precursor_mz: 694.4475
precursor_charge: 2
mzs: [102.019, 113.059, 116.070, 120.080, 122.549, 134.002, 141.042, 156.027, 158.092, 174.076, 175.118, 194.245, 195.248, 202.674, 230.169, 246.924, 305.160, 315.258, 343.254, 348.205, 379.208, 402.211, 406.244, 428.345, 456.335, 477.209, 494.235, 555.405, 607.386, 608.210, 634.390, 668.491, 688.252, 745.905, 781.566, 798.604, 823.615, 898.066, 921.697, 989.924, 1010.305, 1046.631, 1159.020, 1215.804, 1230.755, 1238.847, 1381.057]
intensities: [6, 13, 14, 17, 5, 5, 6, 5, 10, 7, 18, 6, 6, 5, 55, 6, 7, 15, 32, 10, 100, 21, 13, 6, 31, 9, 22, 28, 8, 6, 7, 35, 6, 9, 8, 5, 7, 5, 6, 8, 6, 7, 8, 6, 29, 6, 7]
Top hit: [TMT6plex]-LLVLLLDGFR 0.99
Modified residues: a TMT 6/10/11-plex tag on the N-terminus; Formula: C64[13C]4H115N14[15N]O15; Monoisotopic mass: 1386.8802 Da; Precursor mass error: +0.2 ppm; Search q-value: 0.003; Protein's organism: Mus musculus; Neutral mass: 1386.880 Da; Residues whose order the peaks leave open: G8-F9
What each peak is: 175.12 -> y1; 379.21 -> y3; 494.24 -> y4; 343.25 -> b1; 456.34 -> b2; 555.41 -> b3; 668.49 -> b4; 781.57 -> b5; 158.09 -> y1-NH3; 305.16 -> y2-NH3; 477.21 -> y4-NH3; 315.26 -> a1; 428.35 -> a2; 120.08 -> imm. F; 230.17 -> cleaved tag

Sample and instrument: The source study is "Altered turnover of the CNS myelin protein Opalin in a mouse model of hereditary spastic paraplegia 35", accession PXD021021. The sample was taken from Mus musculus. Digestion: trypsin. MS/MS acquired on LTQ Orbitrap Velos. Where isotope peaks gave a fragment's charge, it was converted to its singly charged m/z.